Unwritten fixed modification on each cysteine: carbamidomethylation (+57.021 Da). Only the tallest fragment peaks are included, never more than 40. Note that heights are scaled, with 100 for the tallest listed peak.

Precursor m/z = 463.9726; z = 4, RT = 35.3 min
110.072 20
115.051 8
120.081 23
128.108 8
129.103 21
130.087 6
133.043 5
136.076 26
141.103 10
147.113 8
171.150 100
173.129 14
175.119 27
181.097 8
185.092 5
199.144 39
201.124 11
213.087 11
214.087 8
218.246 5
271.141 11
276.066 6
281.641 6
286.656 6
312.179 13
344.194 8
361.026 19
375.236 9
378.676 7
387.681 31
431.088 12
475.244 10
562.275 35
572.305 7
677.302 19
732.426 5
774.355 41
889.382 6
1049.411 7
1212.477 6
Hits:
* VVVTK(+114.04)YCDPDSYHR (secure)
Modified residues: a diglycine remnant of ubiquitin on K5 | Calculated mass: 1851.8574 Da | Mass error: +2.1 ppm | Backbone bonds with an ion: 10 of 13 | Protein: Splicing factor U2AF 65 kDa subunit (U2AF2, P26368) | Location: 458-471 | Measured neutral mass: 1851.861 Da | Residues the ladder does not order: V3-K5
Explained peaks: 175.119 [y1] | 312.179 [y2] | 475.244 [y3] | 562.275 [y4] | 281.641 [y4 2+] | 677.302 [y5] | 774.355 [y6] | 387.681 [y6 2+] | 889.382 [y7] | 1049.411 [y8] | 1212.477 [y9] | 199.144 [b2] | 378.676 [y6-H2O 2+] | 171.150 [a2] | 173.129 [int(VT-CO)] | 185.092 [int(DP-CO)] | 201.124 [int(VT)] | 213.087 [int(DP)] | 276.066 [int(CD)] | 344.194 [int(TK(+114.04))] | 110.072 [imm(H)] | 133.043 [imm(C(cam))] | 136.076 [imm(Y)]

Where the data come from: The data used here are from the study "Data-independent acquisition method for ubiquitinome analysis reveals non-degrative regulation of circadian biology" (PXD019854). The sample was sourced from Homo sapiens. Experimental condition: strain: U2OS; material: cells; treatment: MG132 (proteasome inhibitor); dose: 10 µM; time: 4 h; medium: DMEM with 10% fetal bovine serum; extract: diGly (K-ε-GG) antibody enrichment; fraction: pool P2. Protease for the digest: trypsin. Instrument = Q Exactive; fragmentation = HCD.